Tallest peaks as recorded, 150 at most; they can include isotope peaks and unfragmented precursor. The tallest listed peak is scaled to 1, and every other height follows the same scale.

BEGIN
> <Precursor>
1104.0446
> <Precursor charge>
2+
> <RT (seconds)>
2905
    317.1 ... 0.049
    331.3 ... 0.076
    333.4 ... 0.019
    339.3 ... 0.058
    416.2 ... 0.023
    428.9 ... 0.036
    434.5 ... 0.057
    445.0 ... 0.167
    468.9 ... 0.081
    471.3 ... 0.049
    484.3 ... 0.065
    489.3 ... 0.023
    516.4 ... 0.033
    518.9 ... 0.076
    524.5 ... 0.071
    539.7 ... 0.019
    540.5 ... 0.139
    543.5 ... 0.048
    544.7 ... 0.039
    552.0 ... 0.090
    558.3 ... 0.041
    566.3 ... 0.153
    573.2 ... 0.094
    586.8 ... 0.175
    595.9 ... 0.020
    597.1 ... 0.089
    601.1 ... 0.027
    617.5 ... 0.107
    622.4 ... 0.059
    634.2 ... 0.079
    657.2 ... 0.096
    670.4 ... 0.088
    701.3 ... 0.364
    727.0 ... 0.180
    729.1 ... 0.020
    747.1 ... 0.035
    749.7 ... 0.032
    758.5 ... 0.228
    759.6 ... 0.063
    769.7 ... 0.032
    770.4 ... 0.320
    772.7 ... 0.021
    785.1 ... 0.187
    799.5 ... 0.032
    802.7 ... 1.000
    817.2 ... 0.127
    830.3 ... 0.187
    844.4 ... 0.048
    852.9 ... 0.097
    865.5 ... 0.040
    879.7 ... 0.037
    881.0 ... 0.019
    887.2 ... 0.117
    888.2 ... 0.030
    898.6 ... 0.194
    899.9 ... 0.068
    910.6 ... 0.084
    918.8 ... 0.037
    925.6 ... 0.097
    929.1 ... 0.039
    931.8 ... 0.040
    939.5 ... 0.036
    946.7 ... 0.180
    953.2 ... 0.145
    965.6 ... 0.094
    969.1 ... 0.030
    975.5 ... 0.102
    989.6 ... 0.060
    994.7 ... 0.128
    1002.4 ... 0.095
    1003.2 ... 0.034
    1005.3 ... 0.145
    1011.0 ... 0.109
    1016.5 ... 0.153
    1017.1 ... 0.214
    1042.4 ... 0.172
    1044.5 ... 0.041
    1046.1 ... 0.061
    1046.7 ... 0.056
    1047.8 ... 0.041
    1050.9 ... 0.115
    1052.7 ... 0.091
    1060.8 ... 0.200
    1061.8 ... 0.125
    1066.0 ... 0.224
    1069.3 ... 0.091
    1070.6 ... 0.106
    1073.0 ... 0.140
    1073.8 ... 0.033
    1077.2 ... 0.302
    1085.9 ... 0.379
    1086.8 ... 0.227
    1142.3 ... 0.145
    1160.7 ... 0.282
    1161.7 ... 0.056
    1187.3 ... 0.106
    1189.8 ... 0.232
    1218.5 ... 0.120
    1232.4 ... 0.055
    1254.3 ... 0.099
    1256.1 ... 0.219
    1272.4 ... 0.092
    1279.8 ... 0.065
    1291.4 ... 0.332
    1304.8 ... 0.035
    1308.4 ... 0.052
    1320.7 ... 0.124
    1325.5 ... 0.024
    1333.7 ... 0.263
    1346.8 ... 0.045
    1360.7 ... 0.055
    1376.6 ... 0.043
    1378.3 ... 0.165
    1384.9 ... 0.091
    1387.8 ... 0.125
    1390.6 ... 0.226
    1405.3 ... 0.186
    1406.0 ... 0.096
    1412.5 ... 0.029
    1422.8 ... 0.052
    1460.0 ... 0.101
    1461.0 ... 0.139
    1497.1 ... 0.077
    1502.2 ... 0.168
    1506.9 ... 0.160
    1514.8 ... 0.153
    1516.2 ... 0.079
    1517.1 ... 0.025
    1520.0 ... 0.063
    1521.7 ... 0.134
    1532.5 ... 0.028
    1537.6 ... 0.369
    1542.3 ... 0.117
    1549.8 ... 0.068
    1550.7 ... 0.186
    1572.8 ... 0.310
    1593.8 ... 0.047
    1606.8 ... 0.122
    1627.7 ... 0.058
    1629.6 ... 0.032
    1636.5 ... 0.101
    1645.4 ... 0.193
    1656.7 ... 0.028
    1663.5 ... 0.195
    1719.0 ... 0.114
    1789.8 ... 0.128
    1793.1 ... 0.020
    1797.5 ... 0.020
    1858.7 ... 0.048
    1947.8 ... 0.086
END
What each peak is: y3 +GVR = 331.3 | y5 +GT = 489.3 | y7 +PD = 701.3 | y11 = 1218.5 | y12 +D = 1333.7 | y13 +G = 1390.6 | y14 +F = 1537.6 | y15 +V = 1636.5 | b4 = 484.3 | b6 +SV = 670.4 | b9 +FGD = 989.6 | b13 = 1506.9 | b19++ = 1017.1 | y5-H2O = 471.3 | y18-H2O = 1947.8 | b7-H2O = 799.5 | b17-H2O = 1858.7 | b14++ or y8 = 802.7
Possible peptides: {"LKELSVFGDDWDTPDGTGVR": "99%"}
Chemical formula: C97H147N25O34; Calculated monoisotopic mass: 2206.0542 Da; Observed mass: 2206.075 Da

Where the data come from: The study examines how salt (NaCl) concentration in the growth medium affects squalene metabolism in the thraustochytrid Thraustochytrium sp. ATCC 26185. Cells grown at 0 and 5 g/L NaCl were harvested at the point of highest specific squalene productivity and compared by fractionated proteomics. Conditions of this sample: organism: Thraustochytrium sp; strain: ATCC 26185; material: cells; treatment: NaCl 0 g/L. The digestion used trypsin. These are CID spectra. Fragment m/z values are accurate only to about 0.5.